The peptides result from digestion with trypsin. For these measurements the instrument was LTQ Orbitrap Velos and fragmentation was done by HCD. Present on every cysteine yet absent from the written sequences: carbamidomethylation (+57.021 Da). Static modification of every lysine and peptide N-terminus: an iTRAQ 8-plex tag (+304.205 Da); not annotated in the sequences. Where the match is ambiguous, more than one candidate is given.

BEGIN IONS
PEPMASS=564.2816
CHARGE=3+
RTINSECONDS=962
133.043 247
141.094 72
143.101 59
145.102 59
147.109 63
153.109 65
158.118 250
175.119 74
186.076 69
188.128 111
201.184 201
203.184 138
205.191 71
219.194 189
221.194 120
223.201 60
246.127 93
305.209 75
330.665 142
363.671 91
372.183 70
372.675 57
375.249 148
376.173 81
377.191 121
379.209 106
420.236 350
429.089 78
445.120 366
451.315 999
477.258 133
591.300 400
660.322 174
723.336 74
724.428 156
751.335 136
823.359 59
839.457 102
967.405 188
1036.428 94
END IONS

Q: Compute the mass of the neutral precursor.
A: Result 1689.823 Da; calc: (m/z − 1.00728) × 3.

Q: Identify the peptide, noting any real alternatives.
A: DGNCTDCIK (high, 99%)

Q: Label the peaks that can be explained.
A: 451.315: y1 | 591.300: b3 | 420.236: b1 | 133.043: Imm-C(cam) | 967.405: b6 | 724.428: y3 | 751.335: b4 | 477.258: b2 | 839.457: y4 | 305.209: cleaved tag | 723.336: a4

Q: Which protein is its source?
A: Mitochondrial import receptor subunit TOM34 (Tomm34, Q3KRD5, Rattus norvegicus), residues 64 to 72.